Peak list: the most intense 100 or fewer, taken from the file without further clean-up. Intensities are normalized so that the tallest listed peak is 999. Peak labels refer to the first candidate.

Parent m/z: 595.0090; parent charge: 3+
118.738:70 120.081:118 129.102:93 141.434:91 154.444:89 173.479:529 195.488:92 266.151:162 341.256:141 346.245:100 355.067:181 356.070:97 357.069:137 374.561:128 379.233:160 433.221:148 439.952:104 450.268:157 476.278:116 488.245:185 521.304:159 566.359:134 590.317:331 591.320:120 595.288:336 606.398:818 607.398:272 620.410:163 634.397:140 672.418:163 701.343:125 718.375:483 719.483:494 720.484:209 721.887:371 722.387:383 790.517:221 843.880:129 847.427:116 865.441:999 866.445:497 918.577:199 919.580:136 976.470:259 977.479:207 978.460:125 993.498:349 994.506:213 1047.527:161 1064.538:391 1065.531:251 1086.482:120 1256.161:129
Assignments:
476.278 y4
590.317 y5 +N
718.375 y6 +Q
865.441 y7 +F
433.221 y7++
993.498 y8 +Q
1064.538 y9 +A
721.887 y13++
341.256 b3 +LKV
606.398 b6 +PPA
719.483 b7 +I
790.517 b8 +A
918.577 b9 +Q
129.102 y1-H2O
701.343 y6-NH3
847.427 y7-H2O
976.470 y8-NH3
488.245 y8-H2O++
266.151 internal PPA
379.233 internal PPAI
450.268 internal PPAIA
120.081 Imm-F
591.320 y5 iso1
607.398 b6 iso1
720.484 b7 iso1
722.387 y13++ iso1
866.445 y7 iso1
919.580 b9 iso1
977.479 y8-NH3 iso1
994.506 y8 iso1
Ranked matches:
#1 LKVPPAIAQFQNTLDK (99%)
Modifications: none
Error: +0.7 ppm
Share of listed intensity explained: 70%
Protein match: 60S ribosomal protein L8 (rpl8, B6JVX1)
Precursor neutral mass: 1782.005 Da

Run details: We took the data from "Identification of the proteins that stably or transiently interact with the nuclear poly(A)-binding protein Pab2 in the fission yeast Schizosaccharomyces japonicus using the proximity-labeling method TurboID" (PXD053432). Derived from Schizosaccharomyces japonicus. Cells lysed in RIPA buffer; biotinylated proteins captured on streptavidin beads, trypsin-digested, desalted on SOLAµ plates; label-free nanoLC-MS/MS (Easy-nLC 1200, 60-min C18 gradient) on Orbitrap Fusion; MaxQuant search. The sample: material: vegetative cells; genotype: parental strain (untagged); treatment: no bait (parental control); extract: streptavidin enrichment of biotinylated proteins. Digestion: trypsin. Spectra were recorded on Orbitrap Fusion using HCD fragmentation.